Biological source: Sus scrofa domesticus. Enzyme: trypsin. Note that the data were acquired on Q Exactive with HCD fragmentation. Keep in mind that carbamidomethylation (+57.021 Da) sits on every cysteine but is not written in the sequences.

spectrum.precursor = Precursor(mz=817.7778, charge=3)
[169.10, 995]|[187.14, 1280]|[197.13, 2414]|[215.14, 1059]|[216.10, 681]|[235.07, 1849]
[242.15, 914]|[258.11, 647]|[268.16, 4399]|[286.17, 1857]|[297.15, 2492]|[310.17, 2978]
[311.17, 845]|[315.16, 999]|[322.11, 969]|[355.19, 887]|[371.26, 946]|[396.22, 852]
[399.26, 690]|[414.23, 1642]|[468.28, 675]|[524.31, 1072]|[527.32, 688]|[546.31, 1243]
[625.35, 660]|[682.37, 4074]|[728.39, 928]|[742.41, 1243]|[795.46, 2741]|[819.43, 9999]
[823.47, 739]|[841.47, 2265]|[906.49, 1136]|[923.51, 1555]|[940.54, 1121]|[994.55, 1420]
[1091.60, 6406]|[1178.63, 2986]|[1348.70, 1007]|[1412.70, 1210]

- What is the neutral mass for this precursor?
  It comes to 2450.312 Da, via (m/z − 1.00728) × 3.

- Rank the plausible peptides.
  ITALQSAGVVVSM[Oxidation]SPAQLGTTIYK
Conf.: almost certain, 99%

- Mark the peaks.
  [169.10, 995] internal PA|[187.14, 1280] a2+|[197.13, 2414] b2-H2O+|[215.14, 1059] b2+|[216.10, 681] internal QS|[235.07, 1849] internal SM[Oxidation]
[242.15, 914] internal LQ|[258.11, 647] unassigned|[268.16, 4399] b3-H2O+|[286.17, 1857] b3+|[297.15, 2492] internal PAQ|[310.17, 2978] y2+
[311.17, 845] unassigned|[315.16, 999] internal SAGV|[322.11, 969] internal SM[Oxidation]S|[355.19, 887] unassigned|[371.26, 946] a4+|[396.22, 852] unassigned
[399.26, 690] b4+|[414.23, 1642] internal TALQ|[468.28, 675] unassigned|[524.31, 1072] y4+|[527.32, 688] b5+|[546.31, 1243] y10++
[625.35, 660] y5+|[682.37, 4074] y6+|[728.39, 928] unassigned|[742.41, 1243] b8+|[795.46, 2741] y7+|[819.43, 9999] unassigned
[823.47, 739] b9-H2O+|[841.47, 2265] b9+|[906.49, 1136] y8-NH3+|[923.51, 1555] y8+|[940.54, 1121] b10+|[994.55, 1420] y9+
[1091.60, 6406] y10+|[1178.63, 2986] y11+|[1348.70, 1007] y13-CH4SO+|[1412.70, 1210] y13+

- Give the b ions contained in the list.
  b2, b3, b4, b5, b8, b9 and b10.

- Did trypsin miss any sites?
  None present.

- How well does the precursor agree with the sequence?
  Theory gives m/z 817.7770; the error is then +1.0 ppm.